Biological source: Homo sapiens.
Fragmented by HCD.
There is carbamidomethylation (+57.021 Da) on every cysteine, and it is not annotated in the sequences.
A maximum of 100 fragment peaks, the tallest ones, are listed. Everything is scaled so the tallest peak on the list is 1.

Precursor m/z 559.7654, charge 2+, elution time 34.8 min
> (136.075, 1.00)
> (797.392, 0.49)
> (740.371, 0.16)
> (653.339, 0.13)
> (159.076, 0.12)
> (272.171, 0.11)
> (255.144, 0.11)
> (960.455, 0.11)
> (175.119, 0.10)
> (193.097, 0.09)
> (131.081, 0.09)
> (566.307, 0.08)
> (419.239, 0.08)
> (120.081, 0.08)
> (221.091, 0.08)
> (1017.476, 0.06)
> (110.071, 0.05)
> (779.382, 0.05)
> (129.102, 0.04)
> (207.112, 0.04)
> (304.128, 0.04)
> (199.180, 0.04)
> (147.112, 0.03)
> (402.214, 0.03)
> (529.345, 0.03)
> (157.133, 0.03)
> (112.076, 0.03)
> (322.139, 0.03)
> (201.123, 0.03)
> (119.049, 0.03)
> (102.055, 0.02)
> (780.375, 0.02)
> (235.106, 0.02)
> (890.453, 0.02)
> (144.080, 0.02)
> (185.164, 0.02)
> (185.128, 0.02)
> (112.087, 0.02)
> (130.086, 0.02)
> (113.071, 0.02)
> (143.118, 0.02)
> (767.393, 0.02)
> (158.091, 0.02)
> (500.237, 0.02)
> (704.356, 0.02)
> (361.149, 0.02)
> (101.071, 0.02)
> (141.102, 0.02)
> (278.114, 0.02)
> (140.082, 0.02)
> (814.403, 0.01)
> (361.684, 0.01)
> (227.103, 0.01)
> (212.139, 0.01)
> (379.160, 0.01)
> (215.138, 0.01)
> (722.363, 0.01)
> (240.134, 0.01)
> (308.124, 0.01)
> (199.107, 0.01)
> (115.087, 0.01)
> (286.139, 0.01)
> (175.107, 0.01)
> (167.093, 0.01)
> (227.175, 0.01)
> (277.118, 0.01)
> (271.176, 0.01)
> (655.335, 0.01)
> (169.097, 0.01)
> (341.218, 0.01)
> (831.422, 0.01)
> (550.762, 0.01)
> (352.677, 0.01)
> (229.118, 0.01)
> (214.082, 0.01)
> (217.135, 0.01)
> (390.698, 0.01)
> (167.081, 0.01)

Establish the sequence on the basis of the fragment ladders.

The precursor, m/z 559.7654 with charge state 2+, has neutral mass 1117.516 Da.

The y series is read from the C-terminus and starts from water plus a proton (19.018):
y1 175.119: +156.101 = R
y2 272.171: +97.052 = P
y3 419.239: +147.068 = F
y4 566.307: +147.068 = F
y5 653.339: +87.032 = S
y6 740.371: +87.032 = S
y7 797.392: +57.021 = G
y8 960.455: +163.063 = Y
y9 1017.476: +57.021 = G
Interval from the last y ion to the full peptide (MH+): 101.05 = T

From the N-terminus, the b series, with one proton (1.007) as its origin:
b2 159.076: +158.069 = possibly A + S, or G + T (order not shown)
b3 322.139: +163.063 = Y
b4 379.160: +57.021 = G

Calculated mass 1117.519 Da; matched peptide TGYGSSFFPR.

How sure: very high, 99%
Annotation:
imm(R-17) 112.087
imm(F) 120.081
a2 131.081
imm(Y) 136.075
y1-17 158.091
b2 159.076
y1 175.119
int(GY-28) 193.097
int(SF-28) 207.112
int(GY) 221.091
int(SF) 235.106
y2-17 255.144
y2 272.171
int(GYG) 278.114
b3-18 304.128
int(YGS) 308.124
b3 322.139
b4-18 361.149
y6-18^2 361.684
b4 379.160
y3-17 402.214
y3 419.239
y9-18^2 500.237
p-18^2 550.762
y4 566.307
y5 653.339
y6-18 722.363
y6 740.371
y7-18 779.382
y7 797.392
y8 960.455
y9 1017.476